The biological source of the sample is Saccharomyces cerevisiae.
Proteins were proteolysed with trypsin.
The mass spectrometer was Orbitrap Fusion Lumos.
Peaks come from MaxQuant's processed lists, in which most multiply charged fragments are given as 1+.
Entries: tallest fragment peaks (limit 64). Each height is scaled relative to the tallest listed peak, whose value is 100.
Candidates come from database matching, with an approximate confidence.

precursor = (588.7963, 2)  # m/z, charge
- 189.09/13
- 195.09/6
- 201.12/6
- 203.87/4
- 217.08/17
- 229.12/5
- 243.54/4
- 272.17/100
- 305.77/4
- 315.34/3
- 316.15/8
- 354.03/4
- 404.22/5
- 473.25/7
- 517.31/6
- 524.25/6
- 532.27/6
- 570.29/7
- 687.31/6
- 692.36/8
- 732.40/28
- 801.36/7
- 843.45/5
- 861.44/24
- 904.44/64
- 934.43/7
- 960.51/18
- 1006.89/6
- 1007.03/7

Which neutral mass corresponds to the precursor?
1175.578 Da. Working: subtract the proton mass 1.00728 from the m/z, then multiply by 2.

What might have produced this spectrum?
SEVESQITQR (confidence 99%)

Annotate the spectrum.
732.40	y6
861.44	y7
960.51	y8
217.08	b2
189.09	a2
316.15	b3
517.31	y4
404.22	y3

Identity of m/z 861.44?
The peak at m/z 861.44 belongs to y7, i.e. the last 7 residues (ESQITQR), charge 1+.

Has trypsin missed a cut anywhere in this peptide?
Zero missed sites.

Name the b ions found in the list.
b2 and b3.